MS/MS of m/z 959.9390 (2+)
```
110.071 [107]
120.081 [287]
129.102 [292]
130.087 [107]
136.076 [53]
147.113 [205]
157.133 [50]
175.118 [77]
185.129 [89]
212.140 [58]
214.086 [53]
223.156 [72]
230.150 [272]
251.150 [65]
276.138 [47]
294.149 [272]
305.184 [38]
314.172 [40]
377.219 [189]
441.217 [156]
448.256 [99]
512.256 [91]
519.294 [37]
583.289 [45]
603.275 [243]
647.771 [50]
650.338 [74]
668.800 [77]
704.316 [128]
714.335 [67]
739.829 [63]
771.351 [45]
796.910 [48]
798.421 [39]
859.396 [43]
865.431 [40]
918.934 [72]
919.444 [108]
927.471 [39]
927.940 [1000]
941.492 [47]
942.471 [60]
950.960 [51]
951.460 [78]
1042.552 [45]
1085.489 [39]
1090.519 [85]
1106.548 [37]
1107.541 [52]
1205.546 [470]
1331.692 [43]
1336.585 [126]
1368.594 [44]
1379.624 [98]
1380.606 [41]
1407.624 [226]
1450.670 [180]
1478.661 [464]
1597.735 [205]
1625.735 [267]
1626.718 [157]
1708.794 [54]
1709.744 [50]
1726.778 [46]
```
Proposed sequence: LAEQAERYEDMAAFM[+15.9949]K, 0.99
Molecular formula: C82H127N21O28S2
Calculated monoisotopic mass: 1917.8601 Da
Mass error: +1.8 ppm
Intensity explained: 77%
Bonds covered: 9 of 15
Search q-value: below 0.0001
Protein: 14-3-3 protein sigma (SFN, P31947)
Species: Homo sapiens
Residues whose order the peaks leave open: L1-A2, Q4-E9
Identified fragments: prec-CH4SO++ at 927.94, b10+ at 1205.55, b13+ at 1478.66, y1-H2O+ at 129.10, F immonium at 120.08, y2-CH4SO+ at 230.15, y2+ at 294.15, b14+ at 1625.74, b10++ at 603.28, b12+ at 1407.62, y1+ at 147.11, a14+ at 1597.74, y3-CH4SO+ at 377.22, a13+ at 1450.67, y3+ at 441.22, b12++ at 704.32, b11+ at 1336.59, y1-NH3+ at 130.09, y4-CH4SO+ at 448.26, a12+ at 1379.62, y4+ at 512.26, b2+ at 185.13, b9+ at 1090.52, b11++ at 668.80, y6-CH4SO+ at 650.34, y6+ at 714.34, b13++ at 739.83, Y immonium at 136.08, a2+ at 157.13, y2-H2O+ at 276.14, y5+ at 583.29, b3+ at 314.17, y5-CH4SO+ at 519.29

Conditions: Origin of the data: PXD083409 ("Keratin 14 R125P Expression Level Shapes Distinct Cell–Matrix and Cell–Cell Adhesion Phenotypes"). Source species: Homo sapiens. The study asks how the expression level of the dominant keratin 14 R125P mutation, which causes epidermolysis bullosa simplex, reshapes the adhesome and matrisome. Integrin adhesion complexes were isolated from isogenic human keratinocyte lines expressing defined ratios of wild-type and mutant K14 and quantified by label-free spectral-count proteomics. The sample: material: integrin adhesion complexes from keratinocytes; time: 72 h culture; extract: DTBP-crosslinked integrin adhesion complex isolation, in-gel trypsin digestion. Proteolytic enzyme: trypsin. Instrument: Q Exactive HF.